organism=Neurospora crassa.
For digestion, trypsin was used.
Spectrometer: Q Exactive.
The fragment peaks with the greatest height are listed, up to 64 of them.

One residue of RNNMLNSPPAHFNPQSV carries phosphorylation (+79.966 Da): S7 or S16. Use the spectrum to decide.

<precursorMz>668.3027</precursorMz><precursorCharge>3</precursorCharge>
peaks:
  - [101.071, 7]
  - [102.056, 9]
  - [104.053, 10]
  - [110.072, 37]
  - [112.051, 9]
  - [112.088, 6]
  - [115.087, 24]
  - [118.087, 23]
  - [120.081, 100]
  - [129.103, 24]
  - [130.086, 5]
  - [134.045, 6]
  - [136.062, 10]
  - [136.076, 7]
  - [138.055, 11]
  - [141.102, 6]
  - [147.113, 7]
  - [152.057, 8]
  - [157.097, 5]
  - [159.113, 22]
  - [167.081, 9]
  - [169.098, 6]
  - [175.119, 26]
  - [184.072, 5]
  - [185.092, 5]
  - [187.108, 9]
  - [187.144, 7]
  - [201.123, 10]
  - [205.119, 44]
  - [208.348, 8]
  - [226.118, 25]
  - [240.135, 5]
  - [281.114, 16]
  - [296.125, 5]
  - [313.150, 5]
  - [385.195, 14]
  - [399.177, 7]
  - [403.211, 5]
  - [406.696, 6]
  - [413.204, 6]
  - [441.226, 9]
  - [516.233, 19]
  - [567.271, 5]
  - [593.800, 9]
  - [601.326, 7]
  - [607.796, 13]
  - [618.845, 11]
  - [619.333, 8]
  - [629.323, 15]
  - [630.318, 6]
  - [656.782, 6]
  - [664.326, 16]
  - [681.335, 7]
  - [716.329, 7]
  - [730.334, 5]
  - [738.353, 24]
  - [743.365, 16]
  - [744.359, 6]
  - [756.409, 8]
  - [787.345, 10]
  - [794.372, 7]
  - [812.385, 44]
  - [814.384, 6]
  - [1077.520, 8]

The modification resides on S7; written in full, RNNMLNS[Phospho]PPAHFNPQSV. When tested against y2+ at 205.119, b11++ at 656.782 and b13++ at 787.345, the placement at S7 holds and the placement at S16 does not.

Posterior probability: 99%
Marked peaks: 101.07 [imm Q], 104.05 [imm M], 110.07 [imm H], 112.09 [imm R-NH3], 118.09 [y1+], 120.08 [imm F], 141.10 [int(PA-CO)], 169.10 [int(PA)], 187.11 [y2-H2O+], 205.12 [y2+], 226.12 [int(PQ)], 313.15 [int(PQS)], 385.20 [b3+], 399.18 [int(HFN)], 403.21 [int(PPAH)], 406.70 [b7-H3PO4++], 413.20 [y4-NH3+], 516.23 [b4+], 567.27 [int(PAHFN)], 601.33 [a5+], 607.80 [b11-H3PO4++], 629.32 [b5+], 656.78 [b11++], 664.33 [int(PPAHFN)], 681.34 [b12-H3PO4++], 738.35 [b13-H3PO4++], 743.37 [b6+], 787.35 [b13++], 812.39 [b7-H3PO4+], 1077.52 [b10-H3PO4+]